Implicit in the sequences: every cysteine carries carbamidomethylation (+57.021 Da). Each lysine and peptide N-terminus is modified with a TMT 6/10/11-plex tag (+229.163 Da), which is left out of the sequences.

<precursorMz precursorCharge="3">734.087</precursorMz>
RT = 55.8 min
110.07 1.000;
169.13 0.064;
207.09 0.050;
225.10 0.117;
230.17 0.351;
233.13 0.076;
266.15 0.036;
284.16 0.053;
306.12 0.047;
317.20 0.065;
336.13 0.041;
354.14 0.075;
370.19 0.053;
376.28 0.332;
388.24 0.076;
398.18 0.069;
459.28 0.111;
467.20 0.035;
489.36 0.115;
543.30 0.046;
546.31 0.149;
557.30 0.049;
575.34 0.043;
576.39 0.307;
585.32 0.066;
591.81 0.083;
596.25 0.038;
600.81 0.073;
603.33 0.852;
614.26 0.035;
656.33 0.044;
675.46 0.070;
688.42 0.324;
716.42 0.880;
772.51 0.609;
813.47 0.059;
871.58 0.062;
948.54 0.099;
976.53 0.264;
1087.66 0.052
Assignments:
- 110.07: imm(H)
- 207.09: int(HS-H2O)
- 225.10: int(HS)
- 230.17: whole tag
- 266.15: int(PVS-H2O)
- 284.16: int(PVS)
- 317.20: b(1)
- 336.13: int(HSE-H2O)
- 354.14: int(HSE)
- 376.28: y(1)
- 388.24: b(2)
- 398.18: int(PYH)
- 459.28: b(3)
- 489.36: y(2)
- 546.31: b(4)
- 557.30: b(9) 2+
- 575.34: a(5)
- 576.39: y(3)
- 585.32: b(5)-H2O
- 591.81: b(10)-H2O 2+
- 600.81: b(10) 2+
- 603.33: b(5)
- 614.26: int(PYHSE)
- 656.33: b(11)-H2O 2+
- 675.46: y(4)
- 688.42: a(6)
- 716.42: b(6)
- 772.51: y(5)
- 813.47: b(7)
- 871.58: y(6)
- 948.54: a(8)
- 976.53: b(8)
- 1087.66: y(8)
Ranking:
1. SAASGIPYHSEVPVSLK (99%)
Chemical formula: C94[13C]8H164N22[15N]2O29; Matched intensity: 95%; Cleavages seen: 16 of 16; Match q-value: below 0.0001; From protein: Spectrin beta chain, non-erythrocytic 1 (Sptbn1, Q62261); Location: 2241-2257; Residues whose order the peaks leave open: none

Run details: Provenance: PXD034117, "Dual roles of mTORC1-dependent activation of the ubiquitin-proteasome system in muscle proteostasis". Species of origin: Mus musculus. The sample: material: skeletal muscle. Digestion enzyme: trypsin. Tandem mass spectra were obtained on Q Exactive HF.